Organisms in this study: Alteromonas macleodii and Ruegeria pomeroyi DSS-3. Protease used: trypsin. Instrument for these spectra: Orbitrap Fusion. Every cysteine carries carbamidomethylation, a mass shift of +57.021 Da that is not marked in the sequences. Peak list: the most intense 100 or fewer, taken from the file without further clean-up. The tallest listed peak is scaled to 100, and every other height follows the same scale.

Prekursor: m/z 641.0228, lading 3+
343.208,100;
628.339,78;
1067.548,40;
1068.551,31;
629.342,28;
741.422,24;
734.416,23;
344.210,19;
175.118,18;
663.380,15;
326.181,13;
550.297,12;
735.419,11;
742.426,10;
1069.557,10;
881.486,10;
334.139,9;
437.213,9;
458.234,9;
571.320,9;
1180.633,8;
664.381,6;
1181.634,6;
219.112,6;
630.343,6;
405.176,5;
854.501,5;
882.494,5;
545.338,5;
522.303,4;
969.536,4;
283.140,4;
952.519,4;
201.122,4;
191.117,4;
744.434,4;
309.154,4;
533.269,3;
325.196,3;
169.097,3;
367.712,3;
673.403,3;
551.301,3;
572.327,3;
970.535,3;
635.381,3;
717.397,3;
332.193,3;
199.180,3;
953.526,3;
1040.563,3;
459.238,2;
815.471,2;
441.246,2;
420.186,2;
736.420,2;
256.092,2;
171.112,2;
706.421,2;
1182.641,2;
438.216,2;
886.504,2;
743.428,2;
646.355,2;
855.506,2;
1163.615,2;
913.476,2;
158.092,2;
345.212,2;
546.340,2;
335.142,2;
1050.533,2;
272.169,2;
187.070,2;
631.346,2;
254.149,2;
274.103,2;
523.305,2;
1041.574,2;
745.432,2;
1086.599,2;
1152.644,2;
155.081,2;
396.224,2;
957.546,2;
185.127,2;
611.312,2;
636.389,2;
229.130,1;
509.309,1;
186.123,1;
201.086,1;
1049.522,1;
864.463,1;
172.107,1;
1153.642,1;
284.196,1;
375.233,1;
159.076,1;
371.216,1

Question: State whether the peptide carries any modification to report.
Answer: No, none to report.

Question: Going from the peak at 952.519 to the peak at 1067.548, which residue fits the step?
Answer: Taking the difference yields 115.029, in agreement with aspartate (D), residue mass 115.027.

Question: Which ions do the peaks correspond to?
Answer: 175.118 -> y1 +R, 343.208 -> y3 +PA, 172.107 -> y3++, 458.234 -> y4 +D, 571.320 -> y5 +L, 628.339 -> y6 +G, 741.422 -> y7 +I, 371.216 -> y7++, 854.501 -> y8 +L, 969.536 -> y9 +D, 1040.563 -> y10 +A, 155.081 -> b2 +PG, 309.154 -> b4 +PG, 437.213 -> b5 +Q, 550.297 -> b6 +L, 663.380 -> b7 +L, 734.416 -> b8 +A, 881.486 -> b9 +F, 952.519 -> b10 +A, 1067.548 -> b11 +D, 1180.633 -> b12 +L, 158.092 -> y1-NH3, 229.130 -> y2-NH3, 325.196 -> y3-H2O, 326.181 -> y3-NH3, 611.312 -> y6-NH3, 420.186 -> b5-NH3, 533.269 -> b6-NH3, 646.355 -> b7-NH3, 717.397 -> b8-NH3, 864.463 -> b9-NH3, 1163.615 -> b12-NH3, 522.303 -> a6, 635.381 -> a7, 706.421 -> a8, 1152.644 -> a12, 159.076 -> int(AD-CO), 169.097 -> int(PA), 171.112 -> int(IG), 185.127 -> int(LA), 187.070 -> int(AD), 191.117 -> int(AF-CO), 219.112 -> int(AF), 283.140 -> int(PGQ), 284.196 -> int(LIG), 334.139 -> int(FAD), 396.224 -> int(PGQL), 405.176 -> int(AFAD), 509.309 -> int(PGQLL), 335.142 -> int(FAD) iso1, 344.210 -> y3 iso1, 345.212 -> y3 iso2, 438.216 -> b5 iso1, 459.238 -> y4 iso1, 523.305 -> a6 iso1, 551.301 -> b6 iso1, 572.327 -> y5 iso1, 629.342 -> y6 iso1, 630.343 -> y6 iso2, 631.346 -> y6 iso3, 636.389 -> a7 iso1, 664.381 -> b7 iso1, 735.419 -> b8 iso1, 736.420 -> b8 iso2, 742.426 -> y7 iso1, 743.428 -> y7 iso2, 855.506 -> y8 iso1, 882.494 -> b9 iso1, 953.526 -> b10 iso1, 970.535 -> y9 iso1, 1041.574 -> y10 iso1, 1068.551 -> b11 iso1, 1069.557 -> b11 iso2, 1153.642 -> a12 iso1, 1181.634 -> b12 iso1, 1182.641 -> b12 iso2

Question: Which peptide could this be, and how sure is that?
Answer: PGPGQLLAFADLIGLDPAR, probability 0.99

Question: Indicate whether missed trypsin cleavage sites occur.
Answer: The peptide contains none.